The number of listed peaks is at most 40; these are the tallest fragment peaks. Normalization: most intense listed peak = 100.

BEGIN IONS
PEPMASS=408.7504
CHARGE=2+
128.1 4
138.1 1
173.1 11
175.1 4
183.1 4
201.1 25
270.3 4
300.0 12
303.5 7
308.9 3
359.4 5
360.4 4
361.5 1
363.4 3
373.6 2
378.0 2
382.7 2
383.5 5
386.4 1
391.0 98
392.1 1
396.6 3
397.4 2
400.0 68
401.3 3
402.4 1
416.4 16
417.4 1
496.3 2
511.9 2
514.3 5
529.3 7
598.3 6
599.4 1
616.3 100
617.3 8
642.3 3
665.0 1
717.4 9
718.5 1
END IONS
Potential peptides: {"VTSLLQR": 0.99}
Theoretical neutral mass: 815.4865 Da
Mass error: -0.3 ppm
From protein: Elongation factor 1 beta central acidic region eukaryote domain-containing protein (BEMITA_LOCUS4013, A0A9P0A635)
Protein positions: 98-104
Ion assignments: 175.1: y1 +R; 529.3: y4 +LLQ; 616.3: y5 +S; 717.4: y6 +T; 201.1: b2 +VT; 401.3: b4 +SL; 514.3: b5 +L; 642.3: b6 +Q; 598.3: y5-H2O; 183.1: b2-H2O; 270.3: b3-H2O; 496.3: b5-H2O; 173.1: a2; 400.0: p-H2O(2+); 402.4: b4+i; 617.3: y5+i; 718.5: y6+i

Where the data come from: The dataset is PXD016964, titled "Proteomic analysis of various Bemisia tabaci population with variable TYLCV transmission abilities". Source organism: Bemisia tabaci. Experimental condition: material: whole adult insects; medium: cotton seedlings. The digestion used trypsin. Data acquired on LTQ Orbitrap Velos. Fragments were measured at unit resolution, so match them within 0.5 m/z.